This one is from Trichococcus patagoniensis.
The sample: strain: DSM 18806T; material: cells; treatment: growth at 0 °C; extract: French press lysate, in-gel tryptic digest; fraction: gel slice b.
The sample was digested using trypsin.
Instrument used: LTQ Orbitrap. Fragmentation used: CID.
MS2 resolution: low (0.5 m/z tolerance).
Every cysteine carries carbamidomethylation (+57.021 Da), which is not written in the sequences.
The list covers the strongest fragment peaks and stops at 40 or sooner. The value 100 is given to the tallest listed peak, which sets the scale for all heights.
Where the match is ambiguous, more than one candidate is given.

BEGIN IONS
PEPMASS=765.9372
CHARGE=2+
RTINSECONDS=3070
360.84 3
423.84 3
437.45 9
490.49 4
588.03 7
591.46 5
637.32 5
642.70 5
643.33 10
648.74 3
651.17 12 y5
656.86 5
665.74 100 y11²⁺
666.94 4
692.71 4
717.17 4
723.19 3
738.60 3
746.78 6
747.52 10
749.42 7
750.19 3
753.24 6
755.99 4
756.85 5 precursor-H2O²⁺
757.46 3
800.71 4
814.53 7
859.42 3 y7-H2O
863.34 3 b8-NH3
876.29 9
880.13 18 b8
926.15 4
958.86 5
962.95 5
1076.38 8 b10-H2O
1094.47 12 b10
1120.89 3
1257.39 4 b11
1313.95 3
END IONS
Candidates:
#1 AEPINELLTLYVR, fairly high
Calculated monoisotopic mass: 1529.8453 Da
Error: +9.5 ppm
Cleavages seen: 4 of 12
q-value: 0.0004
Protein's organism: Trichococcus patagoniensis
Order taken from the database: A1-E2, P3-L8, T9-L10, V12-R13